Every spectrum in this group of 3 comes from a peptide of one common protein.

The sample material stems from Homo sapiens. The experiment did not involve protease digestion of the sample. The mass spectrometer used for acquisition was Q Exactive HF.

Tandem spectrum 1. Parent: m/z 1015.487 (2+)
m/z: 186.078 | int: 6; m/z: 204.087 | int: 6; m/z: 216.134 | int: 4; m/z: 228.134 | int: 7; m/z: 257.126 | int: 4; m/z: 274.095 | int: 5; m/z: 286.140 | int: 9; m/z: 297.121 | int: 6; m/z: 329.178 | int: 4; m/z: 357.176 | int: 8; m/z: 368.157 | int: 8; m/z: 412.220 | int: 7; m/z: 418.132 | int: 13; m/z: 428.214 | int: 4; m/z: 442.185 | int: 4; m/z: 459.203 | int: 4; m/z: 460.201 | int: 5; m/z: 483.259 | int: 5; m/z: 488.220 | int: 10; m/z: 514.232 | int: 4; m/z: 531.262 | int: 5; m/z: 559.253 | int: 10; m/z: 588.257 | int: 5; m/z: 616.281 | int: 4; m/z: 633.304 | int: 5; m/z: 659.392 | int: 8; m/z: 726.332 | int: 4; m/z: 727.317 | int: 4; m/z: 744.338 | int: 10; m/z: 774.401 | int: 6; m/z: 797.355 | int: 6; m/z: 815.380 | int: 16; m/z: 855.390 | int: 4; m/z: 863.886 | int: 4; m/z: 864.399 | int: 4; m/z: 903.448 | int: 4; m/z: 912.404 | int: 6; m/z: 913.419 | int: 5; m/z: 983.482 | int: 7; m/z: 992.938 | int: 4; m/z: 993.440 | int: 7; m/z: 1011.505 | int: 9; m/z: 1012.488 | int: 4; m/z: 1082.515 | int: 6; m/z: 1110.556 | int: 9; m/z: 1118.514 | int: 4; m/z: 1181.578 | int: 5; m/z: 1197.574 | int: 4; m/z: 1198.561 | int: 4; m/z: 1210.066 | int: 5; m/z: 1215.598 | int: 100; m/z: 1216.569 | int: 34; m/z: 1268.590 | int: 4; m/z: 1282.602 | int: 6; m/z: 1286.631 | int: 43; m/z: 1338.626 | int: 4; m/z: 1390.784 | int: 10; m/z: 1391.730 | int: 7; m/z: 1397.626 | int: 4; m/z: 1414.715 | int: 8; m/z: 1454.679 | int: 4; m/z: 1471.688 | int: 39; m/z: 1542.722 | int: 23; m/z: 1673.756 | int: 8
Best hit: AGVEMAGQAPSQEDRAQVVS
Match confidence: near certain, 99%
Fragment annotation:
b3+	228.134
internal AGQ	257.126
internal GVE	286.140
a4+	329.178
b4+	357.176
b5+	488.220
a6+	531.262
b6+	559.253
b7+	616.281
y6+	659.392
b8-H2O+	726.332
b8-NH3+	727.317
b8+	744.338
y7+	774.401
b9-H2O+	797.355
b9+	815.380
b17-NH3++	855.390
b17++	863.886
y8+	903.448
b18++	913.419
y11-H2O+	1197.574
y11-NH3+	1198.561
y11+	1215.598
y12+	1286.631
y13+	1414.715
y14-NH3+	1454.679
y14+	1471.688
y15+	1542.722

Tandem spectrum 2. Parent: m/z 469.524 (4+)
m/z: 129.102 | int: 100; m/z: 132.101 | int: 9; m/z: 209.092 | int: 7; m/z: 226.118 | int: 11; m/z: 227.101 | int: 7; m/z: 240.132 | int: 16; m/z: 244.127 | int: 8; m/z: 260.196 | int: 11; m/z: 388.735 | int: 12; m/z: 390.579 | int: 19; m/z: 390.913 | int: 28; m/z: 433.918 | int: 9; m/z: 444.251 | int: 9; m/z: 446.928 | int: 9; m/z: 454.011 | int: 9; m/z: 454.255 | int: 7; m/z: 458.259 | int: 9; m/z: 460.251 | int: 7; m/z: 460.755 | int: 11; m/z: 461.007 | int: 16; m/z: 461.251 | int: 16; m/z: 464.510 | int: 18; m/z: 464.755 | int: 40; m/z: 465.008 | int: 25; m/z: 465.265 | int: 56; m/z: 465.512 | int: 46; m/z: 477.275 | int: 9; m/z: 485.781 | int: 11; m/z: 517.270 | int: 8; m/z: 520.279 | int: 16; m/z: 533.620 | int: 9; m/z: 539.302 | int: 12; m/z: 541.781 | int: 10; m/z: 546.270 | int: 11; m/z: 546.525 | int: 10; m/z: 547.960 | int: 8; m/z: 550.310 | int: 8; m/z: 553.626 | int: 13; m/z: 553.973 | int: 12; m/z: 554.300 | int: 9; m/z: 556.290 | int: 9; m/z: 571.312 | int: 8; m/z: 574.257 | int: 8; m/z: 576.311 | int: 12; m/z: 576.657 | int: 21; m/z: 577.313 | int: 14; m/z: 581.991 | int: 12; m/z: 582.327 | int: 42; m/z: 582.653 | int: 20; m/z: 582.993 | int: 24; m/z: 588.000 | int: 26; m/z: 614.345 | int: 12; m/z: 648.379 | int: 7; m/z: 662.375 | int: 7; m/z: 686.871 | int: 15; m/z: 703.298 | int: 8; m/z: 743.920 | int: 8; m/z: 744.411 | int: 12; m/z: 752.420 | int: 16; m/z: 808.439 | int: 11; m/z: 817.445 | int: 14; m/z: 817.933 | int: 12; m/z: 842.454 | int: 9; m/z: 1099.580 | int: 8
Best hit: KDKTLLRDEKKMEKL
Match confidence: near certain, 99%
Fragment annotation:
y1+	132.101
b2-H2O+	226.118
b2-NH3+	227.101
b2+	244.127
y2+	260.196
y6++	388.735
y7-H2O++	444.251
internal DKTL	458.259
p-NH3++++	465.265
p-NH3++++ isotope	465.512
b8-NH3++	477.275
b8++	485.781
y4+	520.279
b13+++	539.302
b9++	550.310
b14+++	581.991
y14+++	582.993
b10++	614.345
y5+	648.379
b12++	743.920
y12++	752.420
b13++	808.439

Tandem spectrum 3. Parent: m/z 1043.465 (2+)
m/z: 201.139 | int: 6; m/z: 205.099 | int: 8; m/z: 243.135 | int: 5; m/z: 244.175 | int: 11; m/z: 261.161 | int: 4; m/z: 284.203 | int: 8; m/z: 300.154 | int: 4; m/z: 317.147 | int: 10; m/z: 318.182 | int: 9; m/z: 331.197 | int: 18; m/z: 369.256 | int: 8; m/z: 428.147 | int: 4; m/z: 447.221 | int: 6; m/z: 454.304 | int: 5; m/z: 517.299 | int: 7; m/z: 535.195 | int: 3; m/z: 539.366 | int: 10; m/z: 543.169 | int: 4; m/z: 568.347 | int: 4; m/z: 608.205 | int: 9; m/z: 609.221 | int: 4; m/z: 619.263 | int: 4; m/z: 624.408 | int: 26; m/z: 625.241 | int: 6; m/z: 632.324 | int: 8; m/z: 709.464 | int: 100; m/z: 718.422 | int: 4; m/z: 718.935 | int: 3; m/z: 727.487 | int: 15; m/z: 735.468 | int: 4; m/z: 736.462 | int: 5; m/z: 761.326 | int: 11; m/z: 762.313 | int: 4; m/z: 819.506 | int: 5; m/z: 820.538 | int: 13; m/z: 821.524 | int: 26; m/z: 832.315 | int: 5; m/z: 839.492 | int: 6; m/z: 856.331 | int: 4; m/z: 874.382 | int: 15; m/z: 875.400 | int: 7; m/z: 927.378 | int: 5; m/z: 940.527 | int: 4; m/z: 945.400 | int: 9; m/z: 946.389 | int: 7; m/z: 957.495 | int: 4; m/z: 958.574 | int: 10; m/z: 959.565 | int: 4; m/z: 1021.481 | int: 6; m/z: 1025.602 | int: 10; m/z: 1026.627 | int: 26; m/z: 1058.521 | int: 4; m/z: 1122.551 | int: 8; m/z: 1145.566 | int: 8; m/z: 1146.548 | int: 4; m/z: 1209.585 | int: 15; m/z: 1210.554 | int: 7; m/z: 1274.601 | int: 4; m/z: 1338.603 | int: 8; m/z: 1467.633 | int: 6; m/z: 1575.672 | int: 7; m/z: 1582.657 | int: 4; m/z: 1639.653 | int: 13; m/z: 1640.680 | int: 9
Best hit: FGLEGDEESTM(ox)LEDSVSPK
Match confidence: near certain, 99%
Fragment annotation:
b2+	205.099
b3+	318.182
y3+	331.197
b4+	447.221
y5+	517.299
b6+	619.263
y6+	632.324
b9-H2O+	946.389
y9+	1021.481
y10+	1122.551
y11-CH4SO+	1145.566
y11+	1209.585
y12-CH4SO+	1274.601
y12+	1338.603
y13+	1467.633
y14+	1582.657

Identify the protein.
Talin-1 (TLN1, Q9Y490).